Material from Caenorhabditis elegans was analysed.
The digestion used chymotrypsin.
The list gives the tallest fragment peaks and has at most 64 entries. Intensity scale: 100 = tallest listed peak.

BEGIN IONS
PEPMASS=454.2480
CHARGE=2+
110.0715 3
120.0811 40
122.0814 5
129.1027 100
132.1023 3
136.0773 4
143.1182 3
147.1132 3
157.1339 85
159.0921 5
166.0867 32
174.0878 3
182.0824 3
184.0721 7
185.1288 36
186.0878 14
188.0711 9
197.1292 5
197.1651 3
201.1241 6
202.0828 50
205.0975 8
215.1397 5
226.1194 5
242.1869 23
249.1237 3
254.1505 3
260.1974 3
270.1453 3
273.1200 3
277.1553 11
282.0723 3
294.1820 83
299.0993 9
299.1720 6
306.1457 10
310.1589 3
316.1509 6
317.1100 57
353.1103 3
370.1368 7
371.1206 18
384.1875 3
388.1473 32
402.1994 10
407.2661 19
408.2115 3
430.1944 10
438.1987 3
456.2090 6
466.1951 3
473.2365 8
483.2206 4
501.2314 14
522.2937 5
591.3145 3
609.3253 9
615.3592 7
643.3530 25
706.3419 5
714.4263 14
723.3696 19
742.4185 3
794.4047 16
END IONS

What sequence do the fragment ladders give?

The precursor is at m/z 454.2480, its charge is 2+, and its neutral mass is 906.481 Da.

y-ion series, C-terminus onward, starting at 19.018 (water plus a proton):
y1 166.0867: +147.0689 = F
y2 294.1820: +128.0953 = K
y3 407.2661: +113.0841 = L/I
y4 522.2937: +115.0276 = D
y5 609.3253: +87.0316 = S
y6 723.3696: +114.0443 = N
y7 794.4047: +71.0351 = A
Delta mass, final y ion to intact peptide (MH+): 113.08 = L/I

b-ion ladder, read starting at the N-terminus, from a single proton (1.007):
b2 185.1288: +184.1215 = a gap (could be A + L/I, in either order)
b3 299.1720: +114.0432 = N
b5 501.2314: +202.0594 = a gap (could be A + M, or D + S, in either order)
End of the b ladder to MH+ - H2O: 388.25 = a stretch that the mass alone does not identify

matched_peptide = LANSDIKF; calculated_mass = 906.481 Da. The masses do not tell L from I, so that choice is not read from the ladders.

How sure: confident
Fragment ions: [(120.0811, "imm. F"), (157.1339, "a2"), (166.0867, "y1"), (174.0878, "int. NS-CO"), (184.0721, "int. NS-H2O"), (185.1288, "b2"), (186.0878, "int. AN"), (202.0828, "int. NS"), (242.1869, "int. IK"), (273.1200, "int. ANS"), (277.1553, "y2-NH3"), (294.1820, "y2"), (299.0993, "int. NSD-H2O"), (299.1720, "b3"), (316.1509, "int. SDI"), (317.1100, "int. NSD"), (388.1473, "int. ANSD"), (407.2661, "y3"), (430.1944, "int. NSDI"), (473.2365, "a5"), (483.2206, "b5-H2O"), (501.2314, "b5"), (522.2937, "y4"), (591.3145, "y5-H2O"), (609.3253, "y5"), (706.3419, "y6-NH3"), (723.3696, "y6"), (794.4047, "y7")]